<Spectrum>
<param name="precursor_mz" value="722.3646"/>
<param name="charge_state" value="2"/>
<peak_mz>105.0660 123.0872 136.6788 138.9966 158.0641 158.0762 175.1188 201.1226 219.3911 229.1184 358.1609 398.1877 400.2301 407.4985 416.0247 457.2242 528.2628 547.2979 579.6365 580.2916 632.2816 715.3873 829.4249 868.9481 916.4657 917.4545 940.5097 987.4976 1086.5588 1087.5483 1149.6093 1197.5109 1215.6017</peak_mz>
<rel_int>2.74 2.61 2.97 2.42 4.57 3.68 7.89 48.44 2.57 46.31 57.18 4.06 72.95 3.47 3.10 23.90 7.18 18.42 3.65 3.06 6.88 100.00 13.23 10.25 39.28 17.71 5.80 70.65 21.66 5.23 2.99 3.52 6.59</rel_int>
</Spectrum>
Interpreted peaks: y1 (175.1188), a2 (201.1226), b2 (229.1184), b3 (358.1609), y3 (400.2301), b4 (457.2242), b5 (528.2628), y4 (547.2979), y6 (715.3873), y7 (829.4249), y8 (916.4657), y9 (987.4976), y10 (1086.5588), y11 (1215.6017)
Candidate sequences:
* DIEVASNPAFPQR (99%)
PTMs: none; Intensity explained: 85%; Backbone bonds with an ion: 9 of 12; From protein: Probable helicase with zinc finger domain (HELZ, P42694)

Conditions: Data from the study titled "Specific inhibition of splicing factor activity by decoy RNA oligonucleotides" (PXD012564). Sample species: Homo sapiens. The sample: strain: HEK293; material: nuclear extract; extract: biotinylated RNA oligonucleotide pull-down. enzyme=trypsin. What were the spectra measured on? Q Exactive. Fragments with a clear isotope pattern were recalculated as singly charged ions.